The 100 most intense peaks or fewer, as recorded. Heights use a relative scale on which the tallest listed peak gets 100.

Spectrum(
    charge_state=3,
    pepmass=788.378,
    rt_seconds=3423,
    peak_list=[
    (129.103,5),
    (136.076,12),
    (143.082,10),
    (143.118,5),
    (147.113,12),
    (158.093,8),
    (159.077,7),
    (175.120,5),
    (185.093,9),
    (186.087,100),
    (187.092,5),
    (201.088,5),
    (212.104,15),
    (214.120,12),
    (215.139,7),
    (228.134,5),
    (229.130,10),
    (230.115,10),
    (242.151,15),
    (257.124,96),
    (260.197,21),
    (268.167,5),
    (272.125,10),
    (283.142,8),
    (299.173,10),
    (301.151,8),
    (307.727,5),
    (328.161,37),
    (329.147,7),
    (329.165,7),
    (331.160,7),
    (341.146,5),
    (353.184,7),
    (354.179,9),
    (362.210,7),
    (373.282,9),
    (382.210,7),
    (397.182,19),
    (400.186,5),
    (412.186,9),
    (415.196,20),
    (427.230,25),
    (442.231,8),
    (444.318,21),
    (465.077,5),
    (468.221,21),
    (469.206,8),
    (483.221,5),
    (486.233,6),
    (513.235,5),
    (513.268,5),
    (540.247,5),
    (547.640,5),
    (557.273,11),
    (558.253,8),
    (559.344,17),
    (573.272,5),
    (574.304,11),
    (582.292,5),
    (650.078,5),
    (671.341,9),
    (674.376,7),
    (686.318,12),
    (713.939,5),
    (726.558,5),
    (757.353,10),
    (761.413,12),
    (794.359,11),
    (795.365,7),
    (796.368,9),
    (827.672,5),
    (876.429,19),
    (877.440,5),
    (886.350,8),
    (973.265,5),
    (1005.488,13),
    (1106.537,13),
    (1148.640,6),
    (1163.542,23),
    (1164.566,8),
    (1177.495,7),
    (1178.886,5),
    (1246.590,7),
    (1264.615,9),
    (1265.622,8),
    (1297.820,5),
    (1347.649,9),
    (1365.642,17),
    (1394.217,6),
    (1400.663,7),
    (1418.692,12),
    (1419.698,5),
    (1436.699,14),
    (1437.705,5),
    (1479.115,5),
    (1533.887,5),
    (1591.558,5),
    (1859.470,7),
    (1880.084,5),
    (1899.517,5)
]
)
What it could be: {"(+43.01)-AAAASAAEAGIATTGTEDSDDALLK": "very strong"}
Modified residues: carbamylation on the N-terminus
Elemental formula: C96H159N27O42
Monoisotopic mass: 2362.1136 Da
Precursor neutral mass: 2362.112 Da
Residues the ladder does not order: A1-A2, G10-I11
Marked peaks: 129.103 is y_1-H2O+ | 143.082 is AA internal | 147.113 is y_1+ | 158.093 is a_2+ | 159.077 is AS internal | 186.087 is b_2+ | 187.092 is b_2+ M+1 | 201.088 is AE internal | 212.104 is AAS-H2O internal | 214.120 is AAA internal | 229.130 is a_3+ | 230.115 is AAS internal | 242.151 is AGI internal | 257.124 is b_3+ | 260.197 is y_2+ | 272.125 is AAE internal | 301.151 is AAAS internal | 328.161 is b_4+ | 329.147 is AEAG internal | 329.165 is b_4+ M+1 | 331.160 is ATTG internal | 373.282 is y_3+ | 397.182 is b_5-H2O+ | 415.196 is b_5+ | 444.318 is y_4+ | 468.221 is b_6-H2O+ | 486.233 is b_6+ | 557.273 is b_7+ | 559.344 is y_5+ | 573.272 is y_11-H2O++ | 674.376 is y_6+ | 686.318 is b_8+ | 757.353 is b_9+ | 761.413 is y_7+ | 796.368 is b_10-H2O+ | 876.429 is y_8+ | 877.440 is y_8+ M+1 | 1005.488 is y_9+ | 1106.537 is y_10+ | 1163.542 is y_11+ | 1246.590 is y_12-H2O+ | 1264.615 is y_12+ | 1265.622 is y_12+ M+1 | 1347.649 is y_13-H2O+ | 1365.642 is y_13+ | 1418.692 is y_14-H2O+ | 1419.698 is y_14-H2O+ M+1 | 1436.699 is y_14+ | 1437.705 is y_14+ M+1

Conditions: The sample under study is from Homo sapiens. Conditions of this sample: clinical group: histologically normal; time: adult; material: monocytes; extract: basic reversed-phase peptide fractionation; method: basic reversed-phase fractionation, LTQ Orbitrap Elite; fraction: 26. Method used for fragmentation: HCD.